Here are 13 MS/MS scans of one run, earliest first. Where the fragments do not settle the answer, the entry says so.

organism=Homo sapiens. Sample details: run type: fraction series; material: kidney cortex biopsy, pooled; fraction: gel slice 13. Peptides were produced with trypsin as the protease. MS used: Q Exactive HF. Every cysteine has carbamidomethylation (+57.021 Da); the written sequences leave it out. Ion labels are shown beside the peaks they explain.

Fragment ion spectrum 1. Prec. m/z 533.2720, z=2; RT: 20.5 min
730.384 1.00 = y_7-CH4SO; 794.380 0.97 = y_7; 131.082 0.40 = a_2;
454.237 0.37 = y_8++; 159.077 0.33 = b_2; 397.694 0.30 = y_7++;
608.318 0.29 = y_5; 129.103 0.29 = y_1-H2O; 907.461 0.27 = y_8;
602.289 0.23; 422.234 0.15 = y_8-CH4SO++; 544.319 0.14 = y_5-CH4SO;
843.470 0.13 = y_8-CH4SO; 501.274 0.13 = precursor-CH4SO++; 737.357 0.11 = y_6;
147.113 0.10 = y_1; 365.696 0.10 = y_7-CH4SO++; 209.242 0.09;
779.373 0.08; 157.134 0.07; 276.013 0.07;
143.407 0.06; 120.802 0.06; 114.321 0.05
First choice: SAIGEGM(+15.99)TRK
Probability: 99%
PTMs: oxidation on M7
Theoretical neutral mass: 1064.5284 Da
Precursor error: +0.9 ppm
Share of listed intensity explained: 88%

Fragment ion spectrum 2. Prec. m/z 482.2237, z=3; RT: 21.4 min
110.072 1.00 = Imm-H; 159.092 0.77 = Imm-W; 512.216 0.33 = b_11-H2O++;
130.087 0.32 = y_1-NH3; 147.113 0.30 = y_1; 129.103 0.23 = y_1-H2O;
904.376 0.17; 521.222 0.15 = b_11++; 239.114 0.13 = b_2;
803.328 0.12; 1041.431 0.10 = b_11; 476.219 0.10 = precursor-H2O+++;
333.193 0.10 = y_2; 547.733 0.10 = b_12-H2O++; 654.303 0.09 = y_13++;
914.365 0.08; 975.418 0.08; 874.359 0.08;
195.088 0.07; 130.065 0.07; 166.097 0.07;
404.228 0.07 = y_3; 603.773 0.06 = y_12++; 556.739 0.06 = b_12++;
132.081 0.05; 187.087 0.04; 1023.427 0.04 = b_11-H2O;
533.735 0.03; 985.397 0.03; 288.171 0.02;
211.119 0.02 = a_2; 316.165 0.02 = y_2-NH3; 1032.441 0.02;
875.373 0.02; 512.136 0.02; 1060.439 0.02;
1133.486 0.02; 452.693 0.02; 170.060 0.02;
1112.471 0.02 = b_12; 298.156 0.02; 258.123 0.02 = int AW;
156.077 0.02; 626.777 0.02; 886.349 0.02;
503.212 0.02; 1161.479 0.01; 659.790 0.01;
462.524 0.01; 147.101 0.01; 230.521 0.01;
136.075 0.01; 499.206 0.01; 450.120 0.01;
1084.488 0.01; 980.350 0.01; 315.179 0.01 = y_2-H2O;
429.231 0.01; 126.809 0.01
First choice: HTGGGRESGSDAWK
Probability: 90%
PTMs: none
Theoretical neutral mass: 1443.6491 Da
Precursor error: +0.1 ppm
Share of listed intensity explained: 76%
From protein: Alpha-aminoadipic semialdehyde dehydrogenase (ALDH7A1, P49419)

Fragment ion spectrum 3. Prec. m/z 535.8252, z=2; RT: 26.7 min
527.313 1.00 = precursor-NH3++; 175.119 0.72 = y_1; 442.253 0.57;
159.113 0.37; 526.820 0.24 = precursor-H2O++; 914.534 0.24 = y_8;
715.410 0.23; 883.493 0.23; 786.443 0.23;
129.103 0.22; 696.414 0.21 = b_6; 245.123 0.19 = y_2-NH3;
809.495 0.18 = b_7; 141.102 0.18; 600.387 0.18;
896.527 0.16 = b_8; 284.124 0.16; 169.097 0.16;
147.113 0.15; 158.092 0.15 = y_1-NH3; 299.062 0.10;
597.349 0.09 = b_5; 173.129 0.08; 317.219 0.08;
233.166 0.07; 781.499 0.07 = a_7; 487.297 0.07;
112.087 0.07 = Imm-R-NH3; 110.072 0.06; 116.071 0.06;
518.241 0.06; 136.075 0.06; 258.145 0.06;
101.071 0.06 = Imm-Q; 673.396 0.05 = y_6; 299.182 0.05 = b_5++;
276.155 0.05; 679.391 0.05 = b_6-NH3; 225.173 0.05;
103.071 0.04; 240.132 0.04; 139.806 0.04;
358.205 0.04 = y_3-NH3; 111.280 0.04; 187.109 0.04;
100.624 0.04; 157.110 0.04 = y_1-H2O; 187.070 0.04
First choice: RLQQAVLSR
Probability: 99%
PTMs: none
Theoretical neutral mass: 1069.6356 Da
Precursor error: +0.2 ppm
Share of listed intensity explained: 49%
From protein: BRISC complex subunit Abraxas 2 (ABRAXAS2, Q15018)

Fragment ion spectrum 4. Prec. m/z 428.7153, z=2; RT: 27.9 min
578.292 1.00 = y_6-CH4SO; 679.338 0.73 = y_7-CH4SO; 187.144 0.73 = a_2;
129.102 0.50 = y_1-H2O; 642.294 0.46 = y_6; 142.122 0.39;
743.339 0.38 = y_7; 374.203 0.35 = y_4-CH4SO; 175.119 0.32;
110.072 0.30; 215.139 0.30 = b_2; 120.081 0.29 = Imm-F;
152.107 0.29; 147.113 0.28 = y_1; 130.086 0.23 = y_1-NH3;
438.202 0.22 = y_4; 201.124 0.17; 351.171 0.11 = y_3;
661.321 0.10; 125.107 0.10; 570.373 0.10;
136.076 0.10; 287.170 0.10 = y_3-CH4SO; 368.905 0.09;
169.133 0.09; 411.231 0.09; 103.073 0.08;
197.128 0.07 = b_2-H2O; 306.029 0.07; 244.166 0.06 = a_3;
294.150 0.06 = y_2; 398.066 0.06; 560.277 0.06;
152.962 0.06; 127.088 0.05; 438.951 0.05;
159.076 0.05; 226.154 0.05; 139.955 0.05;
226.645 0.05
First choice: LTGFSGM(+15.99)K
Probability: 99%
PTMs: oxidation on M7
Theoretical neutral mass: 855.4160 Da
Precursor error: +0.0 ppm
Share of listed intensity explained: 68%
From protein: Selenide, water dikinase 2 (SEPHS2, Q99611)

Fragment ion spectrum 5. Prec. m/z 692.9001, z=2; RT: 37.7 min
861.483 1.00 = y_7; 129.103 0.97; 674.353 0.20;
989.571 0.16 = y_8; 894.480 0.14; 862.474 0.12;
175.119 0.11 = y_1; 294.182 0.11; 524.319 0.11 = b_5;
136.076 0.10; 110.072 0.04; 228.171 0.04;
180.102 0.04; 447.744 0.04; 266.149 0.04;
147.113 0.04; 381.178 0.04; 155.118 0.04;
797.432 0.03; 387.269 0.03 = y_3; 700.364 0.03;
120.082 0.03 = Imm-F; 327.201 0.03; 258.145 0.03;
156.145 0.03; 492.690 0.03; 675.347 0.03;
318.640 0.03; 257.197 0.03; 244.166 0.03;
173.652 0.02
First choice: (-17.03)-QGVKKPFTEVIR
Probability: 90%
PTMs: cyclisation to pyroglutamate on the N-terminus
Theoretical neutral mass: 1383.7874 Da
Precursor error: -1.3 ppm
Share of listed intensity explained: 39%
From protein: Alanine aminotransferase 1 (GPT, P24298)

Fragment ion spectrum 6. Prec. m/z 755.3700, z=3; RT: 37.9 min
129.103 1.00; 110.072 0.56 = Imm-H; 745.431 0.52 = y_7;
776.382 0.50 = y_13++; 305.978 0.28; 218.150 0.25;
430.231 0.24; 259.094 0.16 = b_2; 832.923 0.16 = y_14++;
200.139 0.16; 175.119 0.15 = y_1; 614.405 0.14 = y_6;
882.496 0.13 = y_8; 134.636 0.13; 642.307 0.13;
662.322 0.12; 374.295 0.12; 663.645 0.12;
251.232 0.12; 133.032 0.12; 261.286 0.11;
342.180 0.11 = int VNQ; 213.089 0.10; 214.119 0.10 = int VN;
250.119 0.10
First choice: EEVNQIHEDCKHMGLLVGR
Probability: 90%
PTMs: only the fixed ones
Theoretical neutral mass: 2263.0838 Da
Precursor error: +1.9 ppm
Share of listed intensity explained: 45%
From protein: Alanine--glyoxylate aminotransferase 2, mitochondrial (AGXT2, Q9BYV1)

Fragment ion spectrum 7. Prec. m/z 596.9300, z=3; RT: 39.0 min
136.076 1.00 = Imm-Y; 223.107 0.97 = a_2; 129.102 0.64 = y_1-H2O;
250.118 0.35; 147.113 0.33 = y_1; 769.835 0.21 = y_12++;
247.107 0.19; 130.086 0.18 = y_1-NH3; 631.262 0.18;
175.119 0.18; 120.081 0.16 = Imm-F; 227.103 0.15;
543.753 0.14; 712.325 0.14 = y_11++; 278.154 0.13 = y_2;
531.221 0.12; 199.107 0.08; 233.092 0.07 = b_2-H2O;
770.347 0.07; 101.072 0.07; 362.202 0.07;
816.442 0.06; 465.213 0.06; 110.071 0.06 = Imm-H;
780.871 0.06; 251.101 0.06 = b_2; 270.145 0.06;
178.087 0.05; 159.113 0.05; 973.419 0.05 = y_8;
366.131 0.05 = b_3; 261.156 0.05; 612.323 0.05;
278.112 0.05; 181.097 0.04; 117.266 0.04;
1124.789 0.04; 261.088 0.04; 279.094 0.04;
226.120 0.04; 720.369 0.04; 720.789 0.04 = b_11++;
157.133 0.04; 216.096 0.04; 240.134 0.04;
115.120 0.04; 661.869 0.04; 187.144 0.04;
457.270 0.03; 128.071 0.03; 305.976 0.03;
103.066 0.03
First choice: SYDFFRHDNEEAMK
Probability: 90%
PTMs: none
Theoretical neutral mass: 1787.7573 Da
Precursor error: +6.1 ppm
Share of listed intensity explained: 60%
From protein: 6-phosphofructo-2-kinase/fructose-2,6-bisphosphatase 2 (PFKFB2, O60825)

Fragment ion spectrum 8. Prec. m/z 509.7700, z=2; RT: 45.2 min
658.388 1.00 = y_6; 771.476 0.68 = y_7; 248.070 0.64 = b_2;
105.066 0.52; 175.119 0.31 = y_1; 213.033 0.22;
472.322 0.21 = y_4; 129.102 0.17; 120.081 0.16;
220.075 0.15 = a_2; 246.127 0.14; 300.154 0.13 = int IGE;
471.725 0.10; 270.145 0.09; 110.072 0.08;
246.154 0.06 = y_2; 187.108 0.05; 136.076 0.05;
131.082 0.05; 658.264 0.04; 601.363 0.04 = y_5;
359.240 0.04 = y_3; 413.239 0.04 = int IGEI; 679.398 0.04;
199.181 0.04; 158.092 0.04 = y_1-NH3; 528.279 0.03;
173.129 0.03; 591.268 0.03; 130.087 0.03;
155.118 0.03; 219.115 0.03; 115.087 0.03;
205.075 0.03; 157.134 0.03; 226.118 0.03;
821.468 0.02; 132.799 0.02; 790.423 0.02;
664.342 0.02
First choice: SCIGEILAR
Probability: 99%
PTMs: only the fixed ones
Theoretical neutral mass: 1017.5277 Da
Precursor error: -2.2 ppm
Share of listed intensity explained: 61%
From protein: Steroid 17-alpha-hydroxylase/17,20 lyase (CYP17A1, P05093)

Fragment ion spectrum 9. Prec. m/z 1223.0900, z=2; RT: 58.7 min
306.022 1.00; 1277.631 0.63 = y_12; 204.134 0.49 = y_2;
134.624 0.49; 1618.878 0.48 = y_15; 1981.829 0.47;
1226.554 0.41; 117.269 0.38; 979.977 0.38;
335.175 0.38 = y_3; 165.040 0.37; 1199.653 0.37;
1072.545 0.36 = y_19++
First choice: WDQFYSEVLGRPTTLSETMGK
Probability: 90%
PTMs: none
Theoretical neutral mass: 2444.1682 Da
Precursor error: -1.1 ppm
Share of listed intensity explained: 38%
From protein: UDP-glucuronosyltransferase 2B7 (UGT2B7, P16662)

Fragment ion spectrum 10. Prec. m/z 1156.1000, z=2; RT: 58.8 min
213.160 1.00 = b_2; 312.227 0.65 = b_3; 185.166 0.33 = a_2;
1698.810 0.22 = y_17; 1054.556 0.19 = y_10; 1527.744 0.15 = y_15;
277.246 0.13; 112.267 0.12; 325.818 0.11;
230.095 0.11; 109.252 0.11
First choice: VLVIGMGNSGTDIAVEASHLAEK
Probability: 60%

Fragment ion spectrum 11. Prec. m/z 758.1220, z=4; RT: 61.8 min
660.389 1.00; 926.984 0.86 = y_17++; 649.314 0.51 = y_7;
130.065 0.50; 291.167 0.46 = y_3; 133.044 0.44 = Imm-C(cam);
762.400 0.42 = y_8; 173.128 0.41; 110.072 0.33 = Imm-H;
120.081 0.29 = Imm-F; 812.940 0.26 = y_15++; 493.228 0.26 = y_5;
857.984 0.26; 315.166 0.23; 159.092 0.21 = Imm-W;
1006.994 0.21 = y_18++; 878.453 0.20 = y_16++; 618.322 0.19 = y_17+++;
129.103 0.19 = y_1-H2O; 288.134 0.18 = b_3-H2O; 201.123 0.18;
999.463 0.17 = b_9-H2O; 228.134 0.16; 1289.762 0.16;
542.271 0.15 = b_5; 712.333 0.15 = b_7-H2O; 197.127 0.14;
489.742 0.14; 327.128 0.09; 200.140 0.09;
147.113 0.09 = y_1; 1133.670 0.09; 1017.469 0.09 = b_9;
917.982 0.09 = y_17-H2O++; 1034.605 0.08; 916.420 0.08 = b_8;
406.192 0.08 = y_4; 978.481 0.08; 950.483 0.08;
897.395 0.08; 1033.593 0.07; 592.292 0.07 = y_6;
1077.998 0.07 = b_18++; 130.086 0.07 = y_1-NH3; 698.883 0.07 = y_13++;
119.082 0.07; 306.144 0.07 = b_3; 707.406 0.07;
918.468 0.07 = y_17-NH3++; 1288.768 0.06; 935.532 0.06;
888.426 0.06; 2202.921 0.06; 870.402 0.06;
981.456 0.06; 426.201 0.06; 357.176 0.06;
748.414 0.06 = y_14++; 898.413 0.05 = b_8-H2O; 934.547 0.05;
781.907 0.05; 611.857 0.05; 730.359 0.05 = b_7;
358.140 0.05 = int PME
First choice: GTFVHSTWTCPMEVLRDHLLGVSDSGK
Probability: 99%
PTMs: only the fixed ones
Theoretical neutral mass: 3028.4535 Da
Precursor error: +1.8 ppm
Share of listed intensity explained: 59%
From protein: Guanine deaminase (GDA, Q9Y2T3)

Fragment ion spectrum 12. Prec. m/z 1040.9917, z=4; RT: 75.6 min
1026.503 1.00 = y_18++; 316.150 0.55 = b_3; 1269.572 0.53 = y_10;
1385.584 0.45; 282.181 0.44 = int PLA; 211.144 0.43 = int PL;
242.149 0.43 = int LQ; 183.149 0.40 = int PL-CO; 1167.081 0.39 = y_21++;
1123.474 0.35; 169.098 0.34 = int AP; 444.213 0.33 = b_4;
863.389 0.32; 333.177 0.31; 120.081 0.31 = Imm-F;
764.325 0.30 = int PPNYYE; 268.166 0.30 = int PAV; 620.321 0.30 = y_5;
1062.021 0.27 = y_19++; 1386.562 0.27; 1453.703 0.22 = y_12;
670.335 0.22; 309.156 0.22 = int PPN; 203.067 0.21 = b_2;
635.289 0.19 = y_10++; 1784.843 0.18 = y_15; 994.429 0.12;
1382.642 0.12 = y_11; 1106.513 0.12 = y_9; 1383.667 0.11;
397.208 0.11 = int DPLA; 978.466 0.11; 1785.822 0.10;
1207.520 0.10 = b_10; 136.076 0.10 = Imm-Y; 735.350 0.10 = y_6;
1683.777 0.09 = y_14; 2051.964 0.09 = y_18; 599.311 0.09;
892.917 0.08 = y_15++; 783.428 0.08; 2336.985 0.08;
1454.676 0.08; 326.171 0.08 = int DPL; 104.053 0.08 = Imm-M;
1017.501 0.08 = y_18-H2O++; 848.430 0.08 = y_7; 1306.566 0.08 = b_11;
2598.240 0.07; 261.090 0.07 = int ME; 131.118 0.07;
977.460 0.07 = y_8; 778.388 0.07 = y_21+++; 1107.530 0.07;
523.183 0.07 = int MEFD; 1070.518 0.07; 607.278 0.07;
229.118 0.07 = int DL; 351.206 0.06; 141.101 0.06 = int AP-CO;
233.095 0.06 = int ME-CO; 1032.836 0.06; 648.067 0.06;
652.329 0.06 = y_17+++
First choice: SDLQPPNYYEVMEFDPLAPAVTTEAIYEEIDAHQHK
Probability: 90%
PTMs: none
Theoretical neutral mass: 4159.9361 Da
Precursor error: +0.4 ppm
Share of listed intensity explained: 74%
From protein: TOM1-like protein 1 (TOM1L1, O75674)

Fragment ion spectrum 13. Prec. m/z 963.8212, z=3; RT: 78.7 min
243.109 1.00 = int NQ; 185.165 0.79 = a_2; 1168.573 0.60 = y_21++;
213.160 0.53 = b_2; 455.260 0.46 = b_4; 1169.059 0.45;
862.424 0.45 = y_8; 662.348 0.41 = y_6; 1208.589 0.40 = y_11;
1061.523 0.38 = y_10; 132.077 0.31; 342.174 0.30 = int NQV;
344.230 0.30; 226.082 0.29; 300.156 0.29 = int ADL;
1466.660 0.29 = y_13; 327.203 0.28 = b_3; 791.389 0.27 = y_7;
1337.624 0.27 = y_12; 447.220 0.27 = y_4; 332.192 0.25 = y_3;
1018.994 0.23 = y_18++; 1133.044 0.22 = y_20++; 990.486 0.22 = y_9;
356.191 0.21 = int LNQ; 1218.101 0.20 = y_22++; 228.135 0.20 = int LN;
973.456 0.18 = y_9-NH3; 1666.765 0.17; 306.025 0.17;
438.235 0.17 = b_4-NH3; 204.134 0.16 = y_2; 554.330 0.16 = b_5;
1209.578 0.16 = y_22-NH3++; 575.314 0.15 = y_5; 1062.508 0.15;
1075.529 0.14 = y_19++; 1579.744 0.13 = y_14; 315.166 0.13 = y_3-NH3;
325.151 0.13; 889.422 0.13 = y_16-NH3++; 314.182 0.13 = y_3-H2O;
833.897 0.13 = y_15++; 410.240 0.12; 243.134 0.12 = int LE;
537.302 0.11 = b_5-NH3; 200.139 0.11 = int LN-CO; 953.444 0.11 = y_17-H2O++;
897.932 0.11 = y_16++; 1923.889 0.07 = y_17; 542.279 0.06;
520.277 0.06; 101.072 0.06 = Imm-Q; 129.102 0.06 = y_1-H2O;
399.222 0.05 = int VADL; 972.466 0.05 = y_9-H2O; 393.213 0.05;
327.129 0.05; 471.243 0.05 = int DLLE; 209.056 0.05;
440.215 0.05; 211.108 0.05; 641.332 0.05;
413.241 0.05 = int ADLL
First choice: VLNQVADLLEQSLEEFAQAESKDQGK
Probability: 99%
PTMs: none
Theoretical neutral mass: 2888.4403 Da
Precursor error: +0.5 ppm
Share of listed intensity explained: 82%
From protein: 2-aminomuconic semialdehyde dehydrogenase (ALDH8A1, Q9H2A2)